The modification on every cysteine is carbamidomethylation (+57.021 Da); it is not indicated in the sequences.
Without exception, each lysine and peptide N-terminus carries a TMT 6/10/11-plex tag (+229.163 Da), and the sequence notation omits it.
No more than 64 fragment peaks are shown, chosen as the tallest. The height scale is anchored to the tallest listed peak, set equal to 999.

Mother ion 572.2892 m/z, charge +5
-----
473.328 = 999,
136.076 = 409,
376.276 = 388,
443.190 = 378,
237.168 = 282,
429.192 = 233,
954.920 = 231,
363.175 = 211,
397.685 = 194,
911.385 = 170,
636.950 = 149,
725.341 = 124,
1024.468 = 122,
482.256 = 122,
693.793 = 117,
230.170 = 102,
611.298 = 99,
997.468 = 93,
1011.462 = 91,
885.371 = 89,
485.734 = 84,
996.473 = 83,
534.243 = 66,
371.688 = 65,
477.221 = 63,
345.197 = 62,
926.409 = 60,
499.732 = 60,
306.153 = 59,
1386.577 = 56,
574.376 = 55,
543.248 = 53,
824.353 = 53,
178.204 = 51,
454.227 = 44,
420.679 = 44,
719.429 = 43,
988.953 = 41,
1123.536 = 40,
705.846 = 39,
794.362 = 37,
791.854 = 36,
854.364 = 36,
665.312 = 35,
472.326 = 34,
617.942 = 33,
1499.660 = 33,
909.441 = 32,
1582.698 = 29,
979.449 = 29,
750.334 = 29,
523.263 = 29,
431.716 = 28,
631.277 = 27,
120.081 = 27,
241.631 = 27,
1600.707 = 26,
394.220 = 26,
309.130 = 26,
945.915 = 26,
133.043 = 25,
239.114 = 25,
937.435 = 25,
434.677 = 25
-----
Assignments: 133.04 imm(C(cam)) | 136.08 imm(Y) | 230.17 intact tag | 237.17 y2(2+) | 239.11 TH internal | 241.63 b2(2+) | 306.15 b3(2+) | 309.13 HNG internal | 345.20 b1 | 363.18 b4(2+) | 376.28 y1 | 434.68 b5-17(2+) | 443.19 b5(2+) | 473.33 y2 | 482.26 b2 | 499.73 b6(2+) | 534.24 b7-18(2+) | 543.25 b7(2+) | 574.38 y3 | 611.30 b3 | 617.94 b14(3+) | 636.95 b15(3+) | 693.79 b10(2+) | 719.43 y4-18 | 725.34 b4 | 750.33 b11(2+) | 791.85 b12-18(2+) | 885.37 b5 | 926.41 b14(2+) | 945.92 b15-18(2+) | 954.92 b15(2+) | 1011.46 b16(2+) | 1386.58 b10 | 1499.66 b11 | 1582.70 b12-18 | 1600.71 b12
Best match: DHENCISGEDITHNGIVYTPK
Match confidence: 99%
Lower-ranked matches: none close
PTMs: only the fixed ones | Formula: C117[13C]8H195N31[15N]2O41S | Precursor error: -0.8 ppm | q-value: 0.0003 | Protein match: Pregnancy zone protein (Pzp, Q61838) | Protein's organism: Mus musculus | Precursor neutral mass: 2856.410 Da | Residues whose order the peaks leave open: G8-D10, H13-N14, V17-Y18

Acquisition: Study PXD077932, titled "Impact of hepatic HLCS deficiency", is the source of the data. This one is from Mus musculus. Recorded for this sample: run type: fraction series; material: liver; genotype: Hlcs floxed; time: 24 h fasted; tmt mix: eGFP-injected control and iCre-injected Hlcs liver knockout; fraction: 17. Enzyme: trypsin. Data were collected with HCD fragmentation on Orbitrap Fusion Lumos.